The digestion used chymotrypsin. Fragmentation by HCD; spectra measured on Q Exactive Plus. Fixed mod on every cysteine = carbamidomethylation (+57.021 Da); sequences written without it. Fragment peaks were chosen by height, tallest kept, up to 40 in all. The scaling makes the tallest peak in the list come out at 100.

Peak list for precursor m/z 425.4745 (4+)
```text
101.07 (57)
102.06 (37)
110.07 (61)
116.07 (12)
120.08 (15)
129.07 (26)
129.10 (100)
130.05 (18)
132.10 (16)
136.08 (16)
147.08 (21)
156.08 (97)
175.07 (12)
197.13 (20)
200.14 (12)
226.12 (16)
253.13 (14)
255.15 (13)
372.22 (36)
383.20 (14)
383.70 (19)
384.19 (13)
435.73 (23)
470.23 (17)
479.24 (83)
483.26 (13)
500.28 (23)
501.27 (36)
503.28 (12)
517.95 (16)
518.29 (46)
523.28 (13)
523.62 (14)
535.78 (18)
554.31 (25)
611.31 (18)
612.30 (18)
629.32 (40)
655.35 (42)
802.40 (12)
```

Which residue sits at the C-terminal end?
H (histidine).

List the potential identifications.
KATAEQISSQTGNKVH
Posterior probability: 99%

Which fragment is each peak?
y1 = 156.08 | y9^2 = 479.24 | immonium H = 110.07 | immonium Q = 101.07 | y6 = 655.35 | b6 = 629.32 | immonium E = 102.06 | b4 = 372.22 | b5 = 501.27 | y5 = 554.31 | y8^2 = 435.73 | internal SS-CO = 147.08 | y7-NH3^2 = 383.70 | y10^2 = 535.78 | b6-H2O = 611.31 | b6-NH3 = 612.30 | y9-H2O^2 = 470.23 | y7-H2O^2 = 383.20 | b5-H2O = 483.26 | y2 = 255.15 | b2 = 200.14 | internal SS = 175.07

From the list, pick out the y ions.
y1, y2, y5, y6, y8, y9 and y10.

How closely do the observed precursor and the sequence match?
m/z (calc) = 425.4747; error = -0.5 ppm.